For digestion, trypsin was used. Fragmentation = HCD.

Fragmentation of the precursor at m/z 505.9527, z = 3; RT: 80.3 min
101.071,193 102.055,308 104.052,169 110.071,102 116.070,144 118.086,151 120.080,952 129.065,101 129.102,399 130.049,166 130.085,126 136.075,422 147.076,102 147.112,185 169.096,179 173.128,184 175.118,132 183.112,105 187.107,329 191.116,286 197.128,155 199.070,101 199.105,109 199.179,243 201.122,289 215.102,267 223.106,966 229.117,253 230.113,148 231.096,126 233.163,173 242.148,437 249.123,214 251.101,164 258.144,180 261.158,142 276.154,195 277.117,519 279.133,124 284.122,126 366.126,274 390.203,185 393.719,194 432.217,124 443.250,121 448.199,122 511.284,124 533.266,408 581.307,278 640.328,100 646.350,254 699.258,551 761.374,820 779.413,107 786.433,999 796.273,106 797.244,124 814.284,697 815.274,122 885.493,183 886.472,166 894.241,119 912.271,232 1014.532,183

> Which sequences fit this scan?
GALIFEVPLKGDEK
Match probability: 0.99

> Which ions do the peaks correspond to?
y1 at 147.11, y2 at 276.15, y4 at 448.20, y7 at 786.43, y7^2+ at 393.72, y8 at 885.49, y8^2+ at 443.25, y9 at 1014.53, y10^2+ at 581.31, b2 at 129.07, b3 at 242.15, y1-H2O at 129.10, y1-NH3 at 130.09, y2-H2O at 258.14, a2 at 101.07, internal-PLKGD at 511.28, internal-PLKGDE at 640.33, immonium E at 102.06, immonium F at 120.08

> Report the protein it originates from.
SpoVG family protein (GXM18_17655, A0ABX6JAM2), residues 45 to 58.

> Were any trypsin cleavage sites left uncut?
Missed after K10; count 1.